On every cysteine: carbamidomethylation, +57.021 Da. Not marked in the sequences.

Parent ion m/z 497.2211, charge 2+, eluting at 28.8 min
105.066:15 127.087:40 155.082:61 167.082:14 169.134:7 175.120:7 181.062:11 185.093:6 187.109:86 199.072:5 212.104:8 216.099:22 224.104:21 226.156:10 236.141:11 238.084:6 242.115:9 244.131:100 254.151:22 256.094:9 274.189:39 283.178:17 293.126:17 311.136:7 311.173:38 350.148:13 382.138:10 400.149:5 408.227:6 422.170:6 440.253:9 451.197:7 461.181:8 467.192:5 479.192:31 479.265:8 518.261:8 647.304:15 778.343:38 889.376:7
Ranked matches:
- SQMEEDVR	secure, 99%
Elemental formula: C38H64N12O17S
Calculated mass: 992.4233 Da
Backbone bonds with an ion: 5 of 7
Protein match: Laminin subunit beta-3 (LAMB3, Q13751)
Fragment annotation: {"175.120": "y1", "274.189": "y2", "518.261": "y4", "647.304": "y5", "778.343": "y6", "216.099": "b2", "889.376": "y7-NH3", "199.072": "b2-NH3"}

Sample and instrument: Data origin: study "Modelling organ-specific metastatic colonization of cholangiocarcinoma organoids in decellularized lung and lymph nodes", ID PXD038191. The sample was taken from Homo sapiens. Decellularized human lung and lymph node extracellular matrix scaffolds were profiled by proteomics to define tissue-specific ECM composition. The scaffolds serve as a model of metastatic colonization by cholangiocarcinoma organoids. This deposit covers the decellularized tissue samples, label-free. Conditions of this sample: material: decellularized lung tissue. Digestion: trypsin. Run on Orbitrap Fusion Lumos, fragmented with HCD.